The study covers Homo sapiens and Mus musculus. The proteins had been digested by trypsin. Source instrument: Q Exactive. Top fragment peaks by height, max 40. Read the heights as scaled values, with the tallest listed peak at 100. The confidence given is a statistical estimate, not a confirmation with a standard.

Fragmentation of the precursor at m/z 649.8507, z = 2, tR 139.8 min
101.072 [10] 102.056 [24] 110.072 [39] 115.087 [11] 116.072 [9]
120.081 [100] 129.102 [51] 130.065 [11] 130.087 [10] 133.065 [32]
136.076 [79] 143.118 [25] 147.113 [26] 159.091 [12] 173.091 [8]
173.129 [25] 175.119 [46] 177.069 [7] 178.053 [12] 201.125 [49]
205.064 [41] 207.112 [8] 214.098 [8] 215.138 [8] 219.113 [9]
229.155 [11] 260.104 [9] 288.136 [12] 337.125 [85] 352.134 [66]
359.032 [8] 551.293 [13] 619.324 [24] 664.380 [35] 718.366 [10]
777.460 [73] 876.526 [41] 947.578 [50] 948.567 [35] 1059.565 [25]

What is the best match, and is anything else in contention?
M[Oxidation]GFAVLLVNYR
How sure: almost certain, 99%
Other contenders: none found

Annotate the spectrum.
175.12 [y1+] | 551.29 [y4+] | 664.38 [y5+] | 777.46 [y6+] | 876.53 [y7+] | 947.58 [y8+] | 205.06 [b2+] | 352.13 [b3+] | 288.14 [b3-CH4SO+] | 177.07 [a2+] | 219.11 [internal FA] | 120.08 [imm(F)] | 136.08 [imm(Y)]

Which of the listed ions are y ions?
y1, y4, y5, y6, y7 and y8.

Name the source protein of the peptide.
Acylamino-acid-releasing enzyme (APEH, P13798, Homo sapiens), residues 528 to 538; number of other genes with the same peptide: 1.